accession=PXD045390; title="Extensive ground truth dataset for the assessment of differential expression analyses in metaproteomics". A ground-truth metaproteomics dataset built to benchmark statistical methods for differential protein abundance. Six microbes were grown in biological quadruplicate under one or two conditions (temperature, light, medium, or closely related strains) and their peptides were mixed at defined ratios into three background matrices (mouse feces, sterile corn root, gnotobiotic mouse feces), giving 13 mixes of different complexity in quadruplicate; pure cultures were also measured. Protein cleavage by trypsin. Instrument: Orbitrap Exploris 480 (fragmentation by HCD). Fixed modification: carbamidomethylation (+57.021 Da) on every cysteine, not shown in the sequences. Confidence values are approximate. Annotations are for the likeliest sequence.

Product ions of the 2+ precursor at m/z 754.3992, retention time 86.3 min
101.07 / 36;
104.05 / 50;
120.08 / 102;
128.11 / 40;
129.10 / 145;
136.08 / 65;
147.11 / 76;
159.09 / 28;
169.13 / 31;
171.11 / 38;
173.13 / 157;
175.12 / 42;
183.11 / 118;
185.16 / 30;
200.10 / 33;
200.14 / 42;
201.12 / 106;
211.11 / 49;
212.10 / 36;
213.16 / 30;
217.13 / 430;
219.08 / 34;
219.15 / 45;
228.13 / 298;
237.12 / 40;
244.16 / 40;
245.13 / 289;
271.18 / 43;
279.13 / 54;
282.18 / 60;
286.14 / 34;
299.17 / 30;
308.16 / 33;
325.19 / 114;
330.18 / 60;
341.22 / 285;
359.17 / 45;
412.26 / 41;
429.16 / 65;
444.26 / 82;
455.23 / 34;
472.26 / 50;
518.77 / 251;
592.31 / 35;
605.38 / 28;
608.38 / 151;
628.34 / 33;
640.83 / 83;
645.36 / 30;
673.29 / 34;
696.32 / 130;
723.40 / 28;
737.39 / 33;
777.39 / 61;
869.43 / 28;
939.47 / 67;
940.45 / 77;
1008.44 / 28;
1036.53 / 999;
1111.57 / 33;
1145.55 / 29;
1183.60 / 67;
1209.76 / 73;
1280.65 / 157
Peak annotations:
- 147.11: y1
- 244.16: y2
- 341.22: y3
- 412.26: y4
- 608.38: y6
- 723.40: y7
- 939.47: y9
- 1036.53: y10
- 518.77: y10^2
- 1183.60: y11
- 592.31: y11^2
- 1280.65: y12
- 640.83: y12^2
- 228.13: b2
- 325.19: b3
- 472.26: b4
- 129.10: y1-H2O
- 211.11: b2-NH3
- 308.16: b3-NH3
- 455.23: b4-NH3
- 200.14: a2
- 444.26: a4
- 171.11: int(VA)
- 212.10: int(NP)
- 217.13: int(PF-CO)
- 245.13: int(PF)
- 359.17: int(NPF)
- 120.08: imm F
Suggested sequence: LNPFPSEDPVAPPK 90%
Modifications: none; Monoisotopic mass: 1506.7718 Da; Precursor error: +8.0 ppm